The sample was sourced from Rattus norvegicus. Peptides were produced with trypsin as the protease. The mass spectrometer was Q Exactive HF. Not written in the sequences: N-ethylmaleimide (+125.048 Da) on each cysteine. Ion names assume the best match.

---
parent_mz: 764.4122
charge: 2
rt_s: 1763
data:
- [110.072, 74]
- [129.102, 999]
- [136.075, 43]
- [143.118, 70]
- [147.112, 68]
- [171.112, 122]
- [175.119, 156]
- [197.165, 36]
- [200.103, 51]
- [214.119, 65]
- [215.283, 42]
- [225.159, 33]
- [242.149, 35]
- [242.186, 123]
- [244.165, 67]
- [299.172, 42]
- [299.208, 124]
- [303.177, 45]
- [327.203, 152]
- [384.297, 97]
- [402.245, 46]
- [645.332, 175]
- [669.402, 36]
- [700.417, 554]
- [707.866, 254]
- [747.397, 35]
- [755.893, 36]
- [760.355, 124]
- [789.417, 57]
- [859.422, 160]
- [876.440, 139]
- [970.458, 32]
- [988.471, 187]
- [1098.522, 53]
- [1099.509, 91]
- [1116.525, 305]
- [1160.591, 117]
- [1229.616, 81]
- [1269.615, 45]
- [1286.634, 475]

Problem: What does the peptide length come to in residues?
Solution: 13 residues in total.

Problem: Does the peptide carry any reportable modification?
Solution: None.

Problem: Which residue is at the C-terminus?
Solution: Arginine (R).

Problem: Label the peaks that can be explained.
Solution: 1286.634 is y(11), 1116.525 is y(9), 707.866 is y(12)^2+, 988.471 is y(8), 645.332 is y(5), 859.422 is y(7), 175.119 is y(1), 299.208 is b(3), 760.355 is y(6), 242.186 is b(2), 171.112 is internal GI, 1099.509 is y(9)-NH3, 1229.616 is y(10), 143.118 is internal GI-CO, 1098.522 is y(9)-H2O, 402.245 is y(3), 1269.615 is y(11)-NH3, 303.177 is y(2), 299.172 is internal GIQ, 755.893 is p-NH3^2+, 242.149 is internal IQ, 225.159 is b(2)-NH3, 970.458 is y(8)-H2O

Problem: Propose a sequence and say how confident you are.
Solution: IKGIQEVDNEVQR - 0.99

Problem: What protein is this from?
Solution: ATP-binding cassette, subfamily A (ABC1), member 8a (Abca8a, D3ZCF8), residues 591 to 603.

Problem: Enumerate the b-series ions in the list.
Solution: b2 and b3.

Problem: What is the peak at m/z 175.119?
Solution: Assignment for m/z 175.119: y(1), i.e. the last residue (R), charge 1+.

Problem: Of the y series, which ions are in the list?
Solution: y1, y2, y3, y5, y6, y7, y8, y9, y10, y11 and y12.